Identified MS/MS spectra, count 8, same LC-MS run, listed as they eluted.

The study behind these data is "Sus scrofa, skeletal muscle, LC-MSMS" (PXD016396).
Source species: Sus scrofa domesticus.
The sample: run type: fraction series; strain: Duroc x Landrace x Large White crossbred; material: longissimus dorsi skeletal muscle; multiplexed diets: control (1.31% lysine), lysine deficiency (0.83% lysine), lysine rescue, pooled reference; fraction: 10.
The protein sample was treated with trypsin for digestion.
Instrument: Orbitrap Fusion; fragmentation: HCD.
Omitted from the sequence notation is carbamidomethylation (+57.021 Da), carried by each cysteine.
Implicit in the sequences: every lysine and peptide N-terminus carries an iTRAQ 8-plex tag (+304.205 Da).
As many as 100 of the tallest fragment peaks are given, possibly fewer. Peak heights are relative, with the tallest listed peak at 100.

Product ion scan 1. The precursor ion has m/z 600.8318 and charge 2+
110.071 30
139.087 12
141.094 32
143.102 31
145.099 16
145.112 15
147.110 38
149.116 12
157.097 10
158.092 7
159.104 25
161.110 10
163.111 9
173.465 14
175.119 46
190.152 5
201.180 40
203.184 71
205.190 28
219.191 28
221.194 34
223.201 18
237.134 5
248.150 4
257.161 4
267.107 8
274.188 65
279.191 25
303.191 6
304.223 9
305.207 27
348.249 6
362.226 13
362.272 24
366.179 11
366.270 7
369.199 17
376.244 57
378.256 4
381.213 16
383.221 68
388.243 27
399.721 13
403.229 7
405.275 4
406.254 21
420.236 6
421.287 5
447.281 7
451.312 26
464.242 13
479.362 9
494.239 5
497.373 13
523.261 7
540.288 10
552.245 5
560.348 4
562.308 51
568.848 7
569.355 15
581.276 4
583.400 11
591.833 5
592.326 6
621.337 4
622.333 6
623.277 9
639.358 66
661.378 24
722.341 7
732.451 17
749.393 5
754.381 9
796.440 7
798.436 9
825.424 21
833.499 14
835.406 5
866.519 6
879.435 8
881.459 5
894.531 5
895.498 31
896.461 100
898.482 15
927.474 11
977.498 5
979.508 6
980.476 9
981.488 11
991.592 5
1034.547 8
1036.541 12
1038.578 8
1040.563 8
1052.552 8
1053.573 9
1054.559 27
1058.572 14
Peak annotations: 110.071 imm. H, 158.092 y1-NH3, 175.119 y1, 257.161 y2-NH3, 274.188 y2, 348.249 a1, 376.244 b1, 399.721 b5 2+, 403.229 y3, 447.281 b2, 464.242 b6 2+, 523.261 y4-NH3, 540.288 y4, 562.308 b3, 591.833 p-H2O 2+, 592.326 p-NH3 2+, 621.337 y5-H2O, 622.333 y5-NH3, 639.358 y5, 661.378 b4, 754.381 y6, 798.436 b5, 825.424 y7, 927.474 b6
Peptide call: AADVHEVR
Est. probability: 0.99
Modified residues: only the fixed ones
Calculated mass: 1199.6565 Da
Error: -6.2 ppm
Residues the ladder does not order: none

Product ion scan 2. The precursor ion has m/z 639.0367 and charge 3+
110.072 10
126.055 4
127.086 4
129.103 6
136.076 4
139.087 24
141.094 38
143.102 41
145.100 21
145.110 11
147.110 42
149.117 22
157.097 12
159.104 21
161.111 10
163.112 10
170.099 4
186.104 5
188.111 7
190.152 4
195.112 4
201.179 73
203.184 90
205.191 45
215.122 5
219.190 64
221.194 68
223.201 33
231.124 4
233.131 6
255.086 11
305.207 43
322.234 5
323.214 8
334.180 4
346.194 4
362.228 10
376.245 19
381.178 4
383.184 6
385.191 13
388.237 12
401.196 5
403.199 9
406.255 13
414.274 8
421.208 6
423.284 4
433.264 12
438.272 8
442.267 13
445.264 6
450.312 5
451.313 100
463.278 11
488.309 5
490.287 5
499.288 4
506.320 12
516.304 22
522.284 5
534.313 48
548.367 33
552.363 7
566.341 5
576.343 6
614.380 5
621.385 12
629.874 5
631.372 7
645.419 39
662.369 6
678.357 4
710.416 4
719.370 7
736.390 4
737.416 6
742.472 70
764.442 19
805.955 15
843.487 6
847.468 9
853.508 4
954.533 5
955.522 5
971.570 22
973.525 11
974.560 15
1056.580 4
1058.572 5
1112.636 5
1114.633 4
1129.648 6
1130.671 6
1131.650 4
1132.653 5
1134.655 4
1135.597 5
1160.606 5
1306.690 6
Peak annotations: 110.072 imm. H, 136.076 imm. Y, 305.207 cleaved tag, 414.274 a1, 442.267 b1, 451.313 y1, 499.288 b2, 566.341 y2, 576.343 b5 2+, 719.370 b4, 737.416 y8 2+, 764.442 y4
Peptide call: HGGYKPTDK
Est. probability: 0.90
Modified residues: only the fixed ones
Calculated mass: 1914.1091 Da
Error: -10.9 ppm
Residues the ladder does not order: G3-Y4, P6-T7

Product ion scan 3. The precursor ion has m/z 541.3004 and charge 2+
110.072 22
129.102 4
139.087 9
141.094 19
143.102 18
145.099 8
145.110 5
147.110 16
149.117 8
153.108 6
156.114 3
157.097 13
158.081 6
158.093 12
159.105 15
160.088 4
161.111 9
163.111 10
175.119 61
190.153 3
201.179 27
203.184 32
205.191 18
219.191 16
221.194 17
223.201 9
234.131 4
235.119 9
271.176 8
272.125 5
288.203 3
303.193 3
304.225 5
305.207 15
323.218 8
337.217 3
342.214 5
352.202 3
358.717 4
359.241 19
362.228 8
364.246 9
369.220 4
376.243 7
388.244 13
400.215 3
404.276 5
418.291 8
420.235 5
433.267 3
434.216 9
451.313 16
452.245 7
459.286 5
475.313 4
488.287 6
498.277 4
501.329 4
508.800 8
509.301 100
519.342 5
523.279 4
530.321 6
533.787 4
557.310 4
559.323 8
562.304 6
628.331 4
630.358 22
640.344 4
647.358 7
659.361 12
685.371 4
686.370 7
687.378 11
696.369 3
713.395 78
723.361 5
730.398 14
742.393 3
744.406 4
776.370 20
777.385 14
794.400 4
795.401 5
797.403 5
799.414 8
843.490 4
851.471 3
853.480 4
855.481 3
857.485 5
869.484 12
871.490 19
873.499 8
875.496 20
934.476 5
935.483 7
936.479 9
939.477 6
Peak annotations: 158.093 y1-NH3, 175.119 y1, 271.176 y2-NH3, 288.203 y2, 342.214 y3-NH3, 359.241 y3, 452.245 b1, 459.286 b2-CH4SO, 488.287 y4, 509.301 p-CH4SO 2+, 523.279 b2, 530.321 b3-CH4SO, 559.323 y5, 630.358 y6, 723.361 b4, 794.400 b5, 843.490 b6-CH4SO
Peptide call: M[Oxidation]AAEALR
Est. probability: 0.99
Modified residues: oxidation on M1
Calculated mass: 1080.5904 Da
Error: -3.9 ppm
Residues the ladder does not order: none

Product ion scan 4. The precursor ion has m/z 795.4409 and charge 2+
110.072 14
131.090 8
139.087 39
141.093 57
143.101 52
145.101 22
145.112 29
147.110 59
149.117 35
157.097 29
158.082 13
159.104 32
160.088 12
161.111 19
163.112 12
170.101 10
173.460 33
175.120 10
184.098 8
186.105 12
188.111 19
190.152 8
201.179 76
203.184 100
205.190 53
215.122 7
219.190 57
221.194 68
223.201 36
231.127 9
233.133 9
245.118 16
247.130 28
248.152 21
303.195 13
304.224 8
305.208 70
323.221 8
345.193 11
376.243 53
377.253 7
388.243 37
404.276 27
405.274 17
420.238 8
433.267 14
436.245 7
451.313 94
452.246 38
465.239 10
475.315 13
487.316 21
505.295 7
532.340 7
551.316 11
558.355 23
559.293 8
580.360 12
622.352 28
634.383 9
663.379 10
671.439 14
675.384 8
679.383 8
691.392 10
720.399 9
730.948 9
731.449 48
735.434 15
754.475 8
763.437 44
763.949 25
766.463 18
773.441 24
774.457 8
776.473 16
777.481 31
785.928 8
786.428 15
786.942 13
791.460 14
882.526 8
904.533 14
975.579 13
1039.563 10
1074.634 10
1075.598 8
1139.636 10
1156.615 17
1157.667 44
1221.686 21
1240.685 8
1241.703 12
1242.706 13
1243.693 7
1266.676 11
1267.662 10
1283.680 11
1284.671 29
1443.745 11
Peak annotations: 451.313 y1, 452.246 b1, 487.316 b2-CH4SO, 551.316 b2, 558.355 b3-CH4SO, 580.360 y2, 622.352 b3, 671.439 b4-CH4SO, 691.392 y3-NH3, 735.434 b4, 786.428 p-H2O 2+, 786.942 p-NH3 2+, 904.533 y5-CH4SO, 975.579 y6-CH4SO, 1039.563 y6, 1074.634 y7-CH4SO
Peptide call: M[Oxidation]VALM[Oxidation]QEK
Est. probability: 0.90
Modified residues: oxidation on M1 and oxidation on M5
Calculated mass: 1588.8778 Da
Error: -6.6 ppm
Residues the ladder does not order: M5-Q6

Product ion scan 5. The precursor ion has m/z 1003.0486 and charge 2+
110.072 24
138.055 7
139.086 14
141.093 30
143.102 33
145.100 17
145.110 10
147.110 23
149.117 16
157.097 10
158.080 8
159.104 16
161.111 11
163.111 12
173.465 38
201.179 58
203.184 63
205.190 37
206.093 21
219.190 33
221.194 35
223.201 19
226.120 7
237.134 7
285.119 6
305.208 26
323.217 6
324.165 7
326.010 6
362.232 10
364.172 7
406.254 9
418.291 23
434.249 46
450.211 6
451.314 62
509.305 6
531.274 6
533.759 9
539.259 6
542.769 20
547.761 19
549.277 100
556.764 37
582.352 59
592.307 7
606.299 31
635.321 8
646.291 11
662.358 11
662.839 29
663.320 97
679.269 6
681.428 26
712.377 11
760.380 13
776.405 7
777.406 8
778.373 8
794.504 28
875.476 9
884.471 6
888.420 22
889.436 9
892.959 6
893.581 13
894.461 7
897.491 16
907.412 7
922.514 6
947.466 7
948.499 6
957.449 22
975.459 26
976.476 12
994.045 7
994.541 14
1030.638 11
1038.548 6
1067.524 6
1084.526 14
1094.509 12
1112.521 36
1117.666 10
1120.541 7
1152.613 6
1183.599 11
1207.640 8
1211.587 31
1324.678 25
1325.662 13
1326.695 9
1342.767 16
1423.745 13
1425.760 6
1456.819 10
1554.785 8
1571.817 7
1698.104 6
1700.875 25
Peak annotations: 110.072 imm. H, 237.134 internal HV, 305.208 cleaved tag, 324.165 internal SHV, 406.254 a1, 434.249 b1, 451.314 y1, 531.274 b2-H2O, 547.761 b7-H2O 2+, 549.277 b2, 556.764 b7 2+, 582.352 y2, 606.299 b8 2+, 635.321 a3, 646.291 b3-NH3, 662.358 internal PQSHVL, 662.839 b9 2+, 663.320 b3, 681.428 y3, 712.377 b10 2+, 760.380 b4, 777.406 y11-H2O 2+, 794.504 y4, 888.420 b5, 893.581 y5, 947.466 a6, 957.449 b6-H2O, 975.459 b6, 994.045 p-H2O 2+, 994.541 p-NH3 2+, 1030.638 y6, 1084.526 a7, 1094.509 b7-H2O, 1112.521 b7, 1117.666 y7, 1183.599 a8, 1211.587 b8, 1324.678 b9, 1342.767 y9, 1423.745 b10, 1456.819 y10, 1554.785 b11, 1571.817 y11
Peptide call: EDNPQSHVLVMK
Est. probability: 0.99
Modified residues: only the fixed ones
Calculated mass: 2004.0924 Da
Error: -4.8 ppm
Residues the ladder does not order: none

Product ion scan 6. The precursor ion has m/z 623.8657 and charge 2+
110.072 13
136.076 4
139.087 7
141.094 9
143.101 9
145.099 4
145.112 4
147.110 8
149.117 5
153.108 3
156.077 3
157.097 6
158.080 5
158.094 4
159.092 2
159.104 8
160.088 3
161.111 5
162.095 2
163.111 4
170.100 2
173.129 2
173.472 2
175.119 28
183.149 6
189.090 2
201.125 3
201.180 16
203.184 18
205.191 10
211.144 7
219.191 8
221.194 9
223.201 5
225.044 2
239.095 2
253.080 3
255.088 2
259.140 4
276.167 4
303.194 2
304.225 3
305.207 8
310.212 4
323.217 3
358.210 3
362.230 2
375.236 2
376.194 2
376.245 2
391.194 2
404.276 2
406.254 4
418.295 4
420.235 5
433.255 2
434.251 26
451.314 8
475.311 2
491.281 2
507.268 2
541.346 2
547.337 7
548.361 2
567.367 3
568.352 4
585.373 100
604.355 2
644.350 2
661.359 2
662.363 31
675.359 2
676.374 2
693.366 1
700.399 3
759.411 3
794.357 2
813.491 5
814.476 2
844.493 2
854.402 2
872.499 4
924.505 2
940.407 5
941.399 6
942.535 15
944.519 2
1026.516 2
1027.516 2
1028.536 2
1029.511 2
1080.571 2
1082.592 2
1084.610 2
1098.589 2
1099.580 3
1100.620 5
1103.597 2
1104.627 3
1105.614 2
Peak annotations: 158.094 y1-NH3, 173.129 internal VT-CO, 175.119 y1, 183.149 internal PI-CO, 201.125 internal VT, 211.144 internal PI, 259.140 y2-NH3, 276.167 y2, 310.212 internal PIV, 358.210 y3-NH3, 375.236 y3, 406.254 a1, 434.251 b1, 547.337 b2, 567.367 y5-H2O, 568.352 y5-NH3, 585.373 y5, 644.350 b3-H2O, 662.363 b3, 700.399 y6, 759.411 b4, 813.491 y7, 872.499 b5
Peptide call: EIDPIVTR
Est. probability: 0.99
Modified residues: only the fixed ones
Calculated mass: 1245.7236 Da
Error: -5.4 ppm
Residues the ladder does not order: none

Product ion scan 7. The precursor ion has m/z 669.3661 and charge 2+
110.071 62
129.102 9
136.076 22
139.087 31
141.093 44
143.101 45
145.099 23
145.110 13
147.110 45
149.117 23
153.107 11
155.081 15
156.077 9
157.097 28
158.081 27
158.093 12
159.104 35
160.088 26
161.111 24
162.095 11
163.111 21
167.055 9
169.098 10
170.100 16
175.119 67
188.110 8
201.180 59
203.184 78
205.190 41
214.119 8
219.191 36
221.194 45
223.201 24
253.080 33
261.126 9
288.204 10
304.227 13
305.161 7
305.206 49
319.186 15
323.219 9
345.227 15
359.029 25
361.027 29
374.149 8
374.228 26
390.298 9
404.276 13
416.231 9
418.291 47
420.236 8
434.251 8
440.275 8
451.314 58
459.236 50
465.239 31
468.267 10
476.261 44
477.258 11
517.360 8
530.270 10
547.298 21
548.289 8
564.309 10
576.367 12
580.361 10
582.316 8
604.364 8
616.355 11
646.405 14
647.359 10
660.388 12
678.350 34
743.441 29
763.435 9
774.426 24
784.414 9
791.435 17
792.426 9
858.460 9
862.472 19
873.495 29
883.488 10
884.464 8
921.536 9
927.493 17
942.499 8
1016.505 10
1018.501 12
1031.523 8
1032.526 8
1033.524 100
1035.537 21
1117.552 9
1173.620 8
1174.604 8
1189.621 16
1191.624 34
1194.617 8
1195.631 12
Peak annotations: 158.093 y1-NH3, 175.119 y1, 305.161 y2-NH3, 459.236 y4-NH3, 465.239 b1, 476.261 y4, 530.270 y5-NH3, 547.298 y5, 564.309 b2, 660.388 y6, 678.350 b3, 774.426 y7, 791.435 b4, 862.472 b5, 873.495 y8, 942.499 b6-NH3
Peptide call: CVNLAPGFR
Est. probability: 0.99
Modified residues: only the fixed ones
Calculated mass: 1336.7228 Da
Error: -3.9 ppm
Residues the ladder does not order: P6-F8

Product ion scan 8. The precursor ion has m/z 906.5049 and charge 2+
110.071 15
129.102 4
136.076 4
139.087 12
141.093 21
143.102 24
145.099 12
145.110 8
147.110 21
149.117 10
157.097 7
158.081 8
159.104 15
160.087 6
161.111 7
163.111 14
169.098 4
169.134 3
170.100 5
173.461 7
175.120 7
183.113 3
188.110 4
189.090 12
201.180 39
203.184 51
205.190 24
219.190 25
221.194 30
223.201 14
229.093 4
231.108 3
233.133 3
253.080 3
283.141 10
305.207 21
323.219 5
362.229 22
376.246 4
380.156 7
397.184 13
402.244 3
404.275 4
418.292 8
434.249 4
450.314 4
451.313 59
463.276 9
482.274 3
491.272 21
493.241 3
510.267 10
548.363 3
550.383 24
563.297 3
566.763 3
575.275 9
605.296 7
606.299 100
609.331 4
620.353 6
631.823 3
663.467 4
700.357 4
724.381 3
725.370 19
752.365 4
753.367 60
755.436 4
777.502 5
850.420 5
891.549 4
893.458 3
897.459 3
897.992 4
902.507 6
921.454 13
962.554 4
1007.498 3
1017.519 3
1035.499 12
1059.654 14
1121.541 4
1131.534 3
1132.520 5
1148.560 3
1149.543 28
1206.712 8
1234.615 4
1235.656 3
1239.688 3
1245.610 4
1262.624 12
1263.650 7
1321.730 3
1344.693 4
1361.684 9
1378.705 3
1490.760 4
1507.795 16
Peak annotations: 362.229 b1, 451.313 y1, 463.276 a2, 491.272 b2, 510.267 internal PANNI, 550.383 y2, 606.299 b3, 609.331 internal PANNIV, 663.467 y3, 725.370 a4, 753.367 b4, 777.502 y4, 850.420 b5, 891.549 y5, 893.458 a6, 897.992 p-NH3 2+, 921.454 b6, 1007.498 a7, 1035.499 b7, 1121.541 a8, 1131.534 b8-H2O, 1132.520 b8-NH3, 1149.543 b8, 1206.712 y8, 1245.610 b9-NH3, 1262.624 b9, 1321.730 y9, 1361.684 b10
Peptide call: GEDFPANNIVK
Est. probability: 0.99
Modified residues: only the fixed ones
Calculated mass: 1811.0039 Da
Error: -4.8 ppm
Residues the ladder does not order: none